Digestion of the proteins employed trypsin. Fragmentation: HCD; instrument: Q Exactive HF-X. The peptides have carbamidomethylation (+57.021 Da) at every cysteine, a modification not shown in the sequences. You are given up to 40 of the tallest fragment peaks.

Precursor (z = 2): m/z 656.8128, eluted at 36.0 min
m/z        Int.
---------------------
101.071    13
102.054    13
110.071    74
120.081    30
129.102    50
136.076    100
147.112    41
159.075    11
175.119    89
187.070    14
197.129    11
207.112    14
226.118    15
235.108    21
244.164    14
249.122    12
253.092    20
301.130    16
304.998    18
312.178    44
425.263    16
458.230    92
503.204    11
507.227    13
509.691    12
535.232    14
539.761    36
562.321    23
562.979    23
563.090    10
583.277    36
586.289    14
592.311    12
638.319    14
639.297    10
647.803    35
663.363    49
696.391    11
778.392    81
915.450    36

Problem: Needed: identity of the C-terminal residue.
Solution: Residue: arginine (R).

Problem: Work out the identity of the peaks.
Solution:
y1 175.12
y2 312.18
y3 425.26
y4 562.32
y5 663.36
y6 778.39
y7 915.45
y7(2+) 458.23
y8(2+) 539.76
y9(2+) 583.28
b2 235.11
b4 535.23
a2 207.11
prec-H2O(2+) 647.80
internal-HD 253.09
internal-YH 301.13
imm. H 110.07
imm. F 120.08
imm. Y 136.08

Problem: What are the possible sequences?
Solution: FSYHDTHIHR
ID confidence: very strong, 99%